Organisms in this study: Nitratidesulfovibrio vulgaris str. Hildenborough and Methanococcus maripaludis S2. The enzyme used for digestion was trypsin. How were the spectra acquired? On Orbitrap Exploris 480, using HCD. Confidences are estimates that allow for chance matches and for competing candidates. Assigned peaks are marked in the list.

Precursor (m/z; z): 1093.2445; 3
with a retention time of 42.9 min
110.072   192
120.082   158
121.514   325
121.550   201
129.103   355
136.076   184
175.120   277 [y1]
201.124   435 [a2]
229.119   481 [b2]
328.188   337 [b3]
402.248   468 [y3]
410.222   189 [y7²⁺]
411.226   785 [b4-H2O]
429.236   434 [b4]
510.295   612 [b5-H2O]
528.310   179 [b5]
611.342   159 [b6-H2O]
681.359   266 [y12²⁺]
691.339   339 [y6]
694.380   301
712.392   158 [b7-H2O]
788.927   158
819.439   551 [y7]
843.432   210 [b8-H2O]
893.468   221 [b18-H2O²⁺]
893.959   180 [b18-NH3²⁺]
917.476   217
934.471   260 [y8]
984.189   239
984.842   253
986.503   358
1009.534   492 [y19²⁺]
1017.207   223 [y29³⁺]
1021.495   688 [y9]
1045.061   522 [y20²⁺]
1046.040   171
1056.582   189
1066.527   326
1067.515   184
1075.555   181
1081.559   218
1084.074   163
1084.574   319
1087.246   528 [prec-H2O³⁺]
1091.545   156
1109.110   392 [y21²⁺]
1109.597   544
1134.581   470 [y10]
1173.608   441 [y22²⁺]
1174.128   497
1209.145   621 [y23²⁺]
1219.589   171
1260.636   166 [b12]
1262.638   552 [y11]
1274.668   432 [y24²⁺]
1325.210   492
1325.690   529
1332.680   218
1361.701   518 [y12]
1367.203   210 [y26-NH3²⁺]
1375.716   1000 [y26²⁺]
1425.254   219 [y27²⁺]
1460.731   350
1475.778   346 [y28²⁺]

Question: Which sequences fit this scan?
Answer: EVVTVTTMAEKAGNSLATIVQLSDKSSDQVR (confident, 99%)